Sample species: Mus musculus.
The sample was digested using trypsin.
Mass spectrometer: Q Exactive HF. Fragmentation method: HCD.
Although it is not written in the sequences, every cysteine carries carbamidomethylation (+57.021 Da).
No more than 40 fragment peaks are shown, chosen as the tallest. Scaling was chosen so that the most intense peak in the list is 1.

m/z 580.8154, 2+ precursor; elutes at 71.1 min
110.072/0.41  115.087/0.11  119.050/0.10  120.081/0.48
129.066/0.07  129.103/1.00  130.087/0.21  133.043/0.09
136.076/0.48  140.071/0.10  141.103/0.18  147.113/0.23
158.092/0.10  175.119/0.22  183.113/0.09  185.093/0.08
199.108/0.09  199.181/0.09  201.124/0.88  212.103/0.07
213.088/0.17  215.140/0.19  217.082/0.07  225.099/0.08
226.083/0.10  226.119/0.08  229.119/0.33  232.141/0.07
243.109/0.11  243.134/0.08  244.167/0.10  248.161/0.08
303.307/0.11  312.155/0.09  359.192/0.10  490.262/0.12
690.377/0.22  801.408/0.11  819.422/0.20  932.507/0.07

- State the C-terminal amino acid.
  K = lysine.

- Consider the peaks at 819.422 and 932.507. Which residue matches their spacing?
  A difference of 113.085 is observed; it matches leucine or isoleucine (L/I), residue mass 113.084.

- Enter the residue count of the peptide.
  Residues: 10.

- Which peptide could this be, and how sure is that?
  DLIESLNQTK, probability 99%

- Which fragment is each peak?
  129.10 y1-H2O
130.09 y1-NH3
147.11 y1
201.12 a2
229.12 b2
248.16 y2
359.19 y3-NH3
490.26 y4
690.38 y6
801.41 y7-H2O
819.42 y7
932.51 y8

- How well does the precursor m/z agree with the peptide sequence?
  The theoretical value, m/z 580.8115, yields a relative error of +6.7 ppm.

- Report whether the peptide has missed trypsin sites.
  None were missed.